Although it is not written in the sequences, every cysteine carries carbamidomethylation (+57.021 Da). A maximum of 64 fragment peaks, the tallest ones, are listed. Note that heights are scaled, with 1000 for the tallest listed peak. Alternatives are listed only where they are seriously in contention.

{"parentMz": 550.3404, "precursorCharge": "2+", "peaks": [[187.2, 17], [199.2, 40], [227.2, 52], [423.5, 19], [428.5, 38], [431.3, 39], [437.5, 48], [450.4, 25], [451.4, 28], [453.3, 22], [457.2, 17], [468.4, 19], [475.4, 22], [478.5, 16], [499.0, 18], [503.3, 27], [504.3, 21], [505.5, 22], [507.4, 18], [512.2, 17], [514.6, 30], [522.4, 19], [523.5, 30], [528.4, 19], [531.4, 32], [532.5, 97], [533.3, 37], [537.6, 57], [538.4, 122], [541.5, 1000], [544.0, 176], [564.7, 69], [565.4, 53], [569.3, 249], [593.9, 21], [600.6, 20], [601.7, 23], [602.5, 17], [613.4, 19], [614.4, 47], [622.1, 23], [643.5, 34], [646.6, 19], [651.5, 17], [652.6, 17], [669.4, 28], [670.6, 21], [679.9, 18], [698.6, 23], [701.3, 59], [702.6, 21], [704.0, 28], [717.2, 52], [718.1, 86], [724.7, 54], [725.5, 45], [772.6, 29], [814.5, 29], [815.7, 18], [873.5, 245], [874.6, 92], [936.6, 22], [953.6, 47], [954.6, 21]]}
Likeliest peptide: LLTEVLNGIK, probability 99%
Precursor error: +1.3 ppm | Bonds covered: 5 of 9 | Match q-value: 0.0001 | Stretches of unproven order: V5-L6, N7-I9
Assigned peaks: {"431.3": "y4", "643.5": "y6", "772.6": "y7", "873.5": "y8", "227.2": "b2", "669.4": "b6", "953.6": "b9", "538.4": "b5-H2O", "651.5": "b6-H2O", "936.6": "b9-NH3", "199.2": "a2", "541.5": "p-H2O++", "874.6": "y8 isotope", "954.6": "b9 isotope"}

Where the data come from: Sample: Magallana gigas. Conditions of this sample: material: gill mitochondria; extract: phosphoprotein-enriched mitochondrial proteins. Enzyme used for proteolysis: trypsin. MS2 resolution: low (0.5 m/z tolerance).